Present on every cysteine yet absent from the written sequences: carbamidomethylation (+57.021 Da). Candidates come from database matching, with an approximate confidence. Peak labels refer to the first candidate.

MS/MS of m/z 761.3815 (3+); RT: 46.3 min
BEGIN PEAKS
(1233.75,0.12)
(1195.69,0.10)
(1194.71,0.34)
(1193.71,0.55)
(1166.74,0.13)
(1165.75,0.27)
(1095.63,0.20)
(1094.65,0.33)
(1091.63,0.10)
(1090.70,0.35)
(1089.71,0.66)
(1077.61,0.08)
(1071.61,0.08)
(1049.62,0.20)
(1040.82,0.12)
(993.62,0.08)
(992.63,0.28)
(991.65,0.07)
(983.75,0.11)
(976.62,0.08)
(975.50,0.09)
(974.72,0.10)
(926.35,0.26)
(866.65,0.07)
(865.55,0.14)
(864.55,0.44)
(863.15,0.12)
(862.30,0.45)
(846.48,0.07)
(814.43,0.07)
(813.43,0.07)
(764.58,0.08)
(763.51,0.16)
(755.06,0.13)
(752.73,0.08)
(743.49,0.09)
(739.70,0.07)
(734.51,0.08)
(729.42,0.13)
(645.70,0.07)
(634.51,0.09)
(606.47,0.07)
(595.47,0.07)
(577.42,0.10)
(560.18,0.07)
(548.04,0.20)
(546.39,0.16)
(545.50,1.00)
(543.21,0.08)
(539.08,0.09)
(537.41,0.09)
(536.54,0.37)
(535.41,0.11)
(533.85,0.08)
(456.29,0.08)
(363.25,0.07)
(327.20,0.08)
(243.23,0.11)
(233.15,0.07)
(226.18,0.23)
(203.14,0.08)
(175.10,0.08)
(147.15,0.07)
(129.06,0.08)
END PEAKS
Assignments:
147.15: y1
175.10: a2
203.14: b2
363.25: y3
539.08: b11-18(2+)
543.21: b6-17
545.50: y10(2+)
548.04: b11(2+)
560.18: b6
577.42: y5
763.51: y7
764.58: y7 iso1
813.43: b8
846.48: y8-18
862.30: y16(2+)
864.55: y8
865.55: y8 iso1
926.35: y18(2+)
974.72: y19-18(2+) or y9-18
983.75: y19(2+)
992.63: y9
993.62: y9 iso1
1040.82: y20(2+)
1071.61: y10-18
1077.61: b11-17
1089.71: y10
1090.70: y10 iso1
1094.65: b11
1095.63: b11 iso1
1193.71: b12
1194.71: b12 iso1
Candidates:
1. SDNDGAPRPIAVPQTGETISEK (confidence 99%)
Molecular formula: C95H156N28O37 | Backbone bonds with an ion: 13 of 21 | Neutral mass: 2281.123 Da

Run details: The sample was prepared from Toxoplasma gondii. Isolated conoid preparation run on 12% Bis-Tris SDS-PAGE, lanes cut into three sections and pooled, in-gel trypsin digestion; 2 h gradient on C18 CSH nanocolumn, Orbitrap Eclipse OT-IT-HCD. The digesting enzyme was trypsin. Analysis was carried out on Orbitrap Eclipse. Fragment tolerance: 0.5 m/z.